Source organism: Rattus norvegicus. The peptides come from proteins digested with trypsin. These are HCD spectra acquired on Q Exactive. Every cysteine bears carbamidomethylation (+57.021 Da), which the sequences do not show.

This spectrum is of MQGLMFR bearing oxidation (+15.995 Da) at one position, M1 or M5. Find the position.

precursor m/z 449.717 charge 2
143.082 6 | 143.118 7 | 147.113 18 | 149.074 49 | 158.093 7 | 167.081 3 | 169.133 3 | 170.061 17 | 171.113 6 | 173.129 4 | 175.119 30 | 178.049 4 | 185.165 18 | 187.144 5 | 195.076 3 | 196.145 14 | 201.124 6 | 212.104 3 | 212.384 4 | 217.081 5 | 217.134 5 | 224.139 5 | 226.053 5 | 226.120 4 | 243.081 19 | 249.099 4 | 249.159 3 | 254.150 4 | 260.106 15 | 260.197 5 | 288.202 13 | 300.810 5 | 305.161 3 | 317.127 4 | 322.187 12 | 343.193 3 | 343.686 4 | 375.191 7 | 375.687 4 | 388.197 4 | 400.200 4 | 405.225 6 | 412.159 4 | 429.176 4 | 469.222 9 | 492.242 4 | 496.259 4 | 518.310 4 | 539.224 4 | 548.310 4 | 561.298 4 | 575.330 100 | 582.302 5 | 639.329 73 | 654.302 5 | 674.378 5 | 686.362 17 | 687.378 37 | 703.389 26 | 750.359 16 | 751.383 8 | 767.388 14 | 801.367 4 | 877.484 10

Modification site M5, peptide MQGLM(+15.99)FR. It is M5, and not M1, that fits b2 at 260.106, y5 at 639.329 and y6 at 767.388.

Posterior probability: 99%
Peak labels: y1 175.12 | y2 322.19 | y3 469.22 | y4 582.30 | y5 639.33 | y6 767.39 | b2 260.11 | b3 317.13 | y1-NH3 158.09 | y2-NH3 305.16 | y3-CH4SO 405.23 | y4-CH4SO 518.31 | y5-CH4SO 575.33 | y6-CH4SO 703.39 | y6-NH3 750.36 | y6-NH3++ 375.69 | b2-NH3 243.08